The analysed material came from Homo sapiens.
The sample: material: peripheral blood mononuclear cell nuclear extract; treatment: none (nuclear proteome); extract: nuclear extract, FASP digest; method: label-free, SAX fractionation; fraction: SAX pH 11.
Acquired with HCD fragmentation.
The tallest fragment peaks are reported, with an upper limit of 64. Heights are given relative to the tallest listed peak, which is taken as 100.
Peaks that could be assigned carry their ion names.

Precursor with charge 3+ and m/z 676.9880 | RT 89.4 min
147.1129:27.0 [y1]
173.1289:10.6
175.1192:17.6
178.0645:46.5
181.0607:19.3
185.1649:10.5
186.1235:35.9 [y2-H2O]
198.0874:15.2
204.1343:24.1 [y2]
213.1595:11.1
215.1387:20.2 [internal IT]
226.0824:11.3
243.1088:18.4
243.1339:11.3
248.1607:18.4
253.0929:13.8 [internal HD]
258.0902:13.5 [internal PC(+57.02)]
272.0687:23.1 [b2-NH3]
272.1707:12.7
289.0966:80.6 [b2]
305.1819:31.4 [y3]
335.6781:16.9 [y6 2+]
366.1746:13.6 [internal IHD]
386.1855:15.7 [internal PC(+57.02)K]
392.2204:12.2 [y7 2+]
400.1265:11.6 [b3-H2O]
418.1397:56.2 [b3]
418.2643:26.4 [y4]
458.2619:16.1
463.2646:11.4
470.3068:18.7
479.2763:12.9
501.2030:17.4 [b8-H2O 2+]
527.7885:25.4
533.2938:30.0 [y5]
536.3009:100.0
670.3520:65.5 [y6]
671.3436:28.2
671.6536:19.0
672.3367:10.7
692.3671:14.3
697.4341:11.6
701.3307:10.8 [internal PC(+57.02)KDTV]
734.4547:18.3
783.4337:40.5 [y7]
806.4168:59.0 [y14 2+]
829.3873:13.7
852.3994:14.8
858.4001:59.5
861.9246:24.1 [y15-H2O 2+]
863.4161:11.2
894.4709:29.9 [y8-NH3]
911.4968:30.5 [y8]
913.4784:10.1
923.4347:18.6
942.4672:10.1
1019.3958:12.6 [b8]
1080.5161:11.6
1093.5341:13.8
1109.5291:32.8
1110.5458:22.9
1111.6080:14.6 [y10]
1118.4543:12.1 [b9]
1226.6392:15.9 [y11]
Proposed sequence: C(+57.02)QEPC(+57.02)KDTVQIHDITGK
Match confidence: 99%
Chemical formula: C83H137N25O30S2 | Theoretical neutral mass: 2027.9405 Da | Precursor mass error: +0.8 ppm | Matched intensity: 53% | Backbone bonds with an ion: 13 of 16 | Observed mass: 2027.942 Da | Residues the ladder does not order: C1-Q2, P4-K6